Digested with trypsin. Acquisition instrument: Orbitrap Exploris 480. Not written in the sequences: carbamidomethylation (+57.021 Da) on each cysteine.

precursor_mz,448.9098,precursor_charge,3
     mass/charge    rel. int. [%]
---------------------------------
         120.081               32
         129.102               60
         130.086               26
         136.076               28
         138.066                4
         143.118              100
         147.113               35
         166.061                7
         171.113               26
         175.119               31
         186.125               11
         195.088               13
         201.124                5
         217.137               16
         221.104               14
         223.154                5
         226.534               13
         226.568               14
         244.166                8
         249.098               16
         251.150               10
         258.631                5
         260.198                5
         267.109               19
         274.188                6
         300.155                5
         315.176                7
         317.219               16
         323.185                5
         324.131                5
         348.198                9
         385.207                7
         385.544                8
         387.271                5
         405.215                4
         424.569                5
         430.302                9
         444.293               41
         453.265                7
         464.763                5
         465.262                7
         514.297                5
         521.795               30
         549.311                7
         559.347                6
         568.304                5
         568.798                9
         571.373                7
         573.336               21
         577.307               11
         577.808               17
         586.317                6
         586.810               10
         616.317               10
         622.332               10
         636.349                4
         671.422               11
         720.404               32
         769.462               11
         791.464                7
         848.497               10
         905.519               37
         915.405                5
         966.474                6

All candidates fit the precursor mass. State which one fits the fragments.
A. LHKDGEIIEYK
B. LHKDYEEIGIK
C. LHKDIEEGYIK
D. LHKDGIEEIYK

Option B.

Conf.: 99%
Assigned peaks:
ion	m/z
y1-H2O	129.102
y1-NH3	130.086
Y immonium	136.076
y1	147.113
a2	223.154
b2	251.150
y2	260.198
y3	317.219
y4	430.302
y5	559.347
y10++	616.317
b7	915.405
y8	966.474